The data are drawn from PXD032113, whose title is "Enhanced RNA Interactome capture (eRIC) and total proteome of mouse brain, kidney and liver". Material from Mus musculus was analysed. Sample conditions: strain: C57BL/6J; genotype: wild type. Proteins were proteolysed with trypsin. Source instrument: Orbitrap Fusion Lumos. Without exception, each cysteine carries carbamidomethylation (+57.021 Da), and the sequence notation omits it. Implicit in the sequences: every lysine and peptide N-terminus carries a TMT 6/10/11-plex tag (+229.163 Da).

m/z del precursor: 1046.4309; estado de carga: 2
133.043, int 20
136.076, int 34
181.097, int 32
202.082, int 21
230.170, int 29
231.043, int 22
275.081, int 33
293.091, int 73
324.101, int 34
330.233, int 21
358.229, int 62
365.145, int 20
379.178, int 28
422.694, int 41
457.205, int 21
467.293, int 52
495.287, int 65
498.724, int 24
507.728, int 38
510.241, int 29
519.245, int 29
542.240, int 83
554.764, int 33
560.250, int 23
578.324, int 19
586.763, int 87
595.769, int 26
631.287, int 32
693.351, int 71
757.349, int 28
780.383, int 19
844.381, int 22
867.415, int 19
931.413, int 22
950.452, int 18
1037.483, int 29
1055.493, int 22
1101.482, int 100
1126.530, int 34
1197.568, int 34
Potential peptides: {"QHM(ox)DSSTSAASSSNYCN": "99%"}
Calculated monoisotopic mass: 2090.8472 Da
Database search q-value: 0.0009
Peptide ends: one end was not made by the enzyme
Residues whose order the peaks leave open: M3-D4, T7-S8, S11-Y15, C16-N17
Marked peaks: 1101.482 -> b8-H2O | 586.763 -> b9-H2O^2+ | 293.091 -> y2 | 693.351 -> b4-CH4SO | 495.287 -> b2 | 358.229 -> b1 | 467.293 -> a2 | 1197.568 -> b10-CH4SO | 1126.530 -> b9-CH4SO | 324.101 -> internal YC | 136.076 -> immonium Y | 275.081 -> y2-H2O | 631.287 -> b10^2+ | 230.170 -> tag ion | 757.349 -> b4 | 595.769 -> b9^2+ | 560.250 -> b8^2+ | 1055.493 -> b8-CH4SO | 844.381 -> b5 | 931.413 -> b6 | 330.233 -> a1 | 202.082 -> internal SN | 133.043 -> immonium C(cam) | 365.145 -> internal SNY | 867.415 -> b6-CH4SO | 780.383 -> b5-CH4SO | 578.324 -> b3-CH4SO